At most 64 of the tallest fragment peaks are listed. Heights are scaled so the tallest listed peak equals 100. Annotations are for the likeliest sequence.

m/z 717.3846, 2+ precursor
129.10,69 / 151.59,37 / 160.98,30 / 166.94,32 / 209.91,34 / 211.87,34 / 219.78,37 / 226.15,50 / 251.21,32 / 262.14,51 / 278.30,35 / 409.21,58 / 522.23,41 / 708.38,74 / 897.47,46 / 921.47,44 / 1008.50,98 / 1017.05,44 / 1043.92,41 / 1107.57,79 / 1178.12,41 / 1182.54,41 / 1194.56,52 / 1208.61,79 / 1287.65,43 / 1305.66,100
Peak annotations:
262.14  y(2)
409.21  y(3)
921.47  y(8)
1008.50  y(9)
1107.57  y(10)
1208.61  y(11)
1305.66  y(12)
226.15  b(2)
1287.65  b(12)
129.10  y(1)-H2O
708.38  parent-H2O²⁺
Peptide call: KPTVSSPNTIFDK
Probability: 0.99
Molecular formula: C64H104N16O21
Precursor mass error: -1.1 ppm
Intensity explained: 56%
Protein's organism: Flavobacterium johnsoniae
Measured neutral mass: 1432.755 Da
Residues the ladder does not order: S6-I10

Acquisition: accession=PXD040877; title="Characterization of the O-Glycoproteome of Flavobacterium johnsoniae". Species: Flavobacterium johnsoniae UW101. Conditions of this sample: strain: UW101; extract: SDS-PAGE gel bands, trypsin digest. Digestion protease: trypsin. The measurements were made on Orbitrap Fusion Lumos.